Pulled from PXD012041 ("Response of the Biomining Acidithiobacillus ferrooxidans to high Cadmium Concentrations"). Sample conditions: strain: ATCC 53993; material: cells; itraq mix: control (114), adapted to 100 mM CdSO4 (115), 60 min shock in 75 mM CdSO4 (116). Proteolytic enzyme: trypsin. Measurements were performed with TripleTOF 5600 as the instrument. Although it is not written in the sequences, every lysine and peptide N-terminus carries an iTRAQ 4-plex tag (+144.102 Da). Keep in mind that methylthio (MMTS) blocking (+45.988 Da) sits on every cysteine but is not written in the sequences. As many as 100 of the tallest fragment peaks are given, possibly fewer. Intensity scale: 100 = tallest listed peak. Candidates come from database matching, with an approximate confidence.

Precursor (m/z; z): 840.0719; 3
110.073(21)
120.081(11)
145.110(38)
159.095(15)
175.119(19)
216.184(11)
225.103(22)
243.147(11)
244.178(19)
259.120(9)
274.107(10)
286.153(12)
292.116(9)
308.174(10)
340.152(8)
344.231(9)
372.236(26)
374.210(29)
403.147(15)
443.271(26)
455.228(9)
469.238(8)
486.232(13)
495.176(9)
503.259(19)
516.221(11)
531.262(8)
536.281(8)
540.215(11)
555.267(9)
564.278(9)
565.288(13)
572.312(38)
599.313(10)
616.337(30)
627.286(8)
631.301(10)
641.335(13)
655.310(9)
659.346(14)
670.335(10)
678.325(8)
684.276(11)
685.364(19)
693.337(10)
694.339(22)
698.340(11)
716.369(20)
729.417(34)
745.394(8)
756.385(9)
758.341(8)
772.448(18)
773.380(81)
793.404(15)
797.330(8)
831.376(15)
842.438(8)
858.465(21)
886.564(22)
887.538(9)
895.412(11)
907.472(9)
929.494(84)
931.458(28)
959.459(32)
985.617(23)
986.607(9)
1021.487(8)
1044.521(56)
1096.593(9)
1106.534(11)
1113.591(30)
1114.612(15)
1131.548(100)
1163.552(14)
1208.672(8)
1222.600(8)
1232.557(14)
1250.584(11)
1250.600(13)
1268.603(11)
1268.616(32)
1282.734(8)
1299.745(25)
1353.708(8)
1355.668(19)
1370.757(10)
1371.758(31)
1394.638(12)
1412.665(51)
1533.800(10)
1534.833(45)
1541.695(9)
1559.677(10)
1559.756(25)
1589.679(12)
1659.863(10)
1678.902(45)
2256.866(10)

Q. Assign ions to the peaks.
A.
ion	m/z
y1 +R	175.119
y3 +AQ	374.210
y4 +E	503.259
y5 +L	616.337
y6 +I	729.417
y7 +E	858.465
y8 +A	929.494
y9 +D	1044.521
y10 +S	1131.548
y11 +H	1268.616
y12 +S	1355.668
y12++	678.325
y13 +G	1412.665
y14 +F	1559.756
b1 +V	244.178
b2 +Q	372.236
b3 +A	443.271
b4 +E	572.312
b5 +S	659.346
b6 +G	716.369
b7 +G	773.380
b8 +W	959.459
b9 +F	1106.534
b10 +G	1163.552
b11 +S	1250.584
b12++ +H	694.339
b14 +SD	1589.679
b16++ +AE	895.412
y2-NH3	286.153
y4-NH3	486.232
y5-NH3	599.313
y11-H2O	1250.600
y13-H2O	1394.638
y13-NH3++	698.340
y14-H2O	1541.695
b5-H2O	641.335
b11-H2O	1232.557
a1	216.184
a7	745.394
internal SDAE	403.147
immonium H	110.073
immonium F	120.081
cleaved tag	145.110

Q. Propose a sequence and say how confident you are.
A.
- VQAESGGWFGSHSDAEILEAQR | very high

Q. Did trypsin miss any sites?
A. The peptide contains none.

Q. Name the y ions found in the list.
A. y1, y3, y4, y5, y6, y7, y8, y9, y10, y11, y12, y13 and y14.

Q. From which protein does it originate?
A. Threonine synthase (DN052_05870, A0A2W1KL07), residues 280 to 301.

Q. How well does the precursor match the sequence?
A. Calculated m/z: 840.0741; error: -2.7 ppm.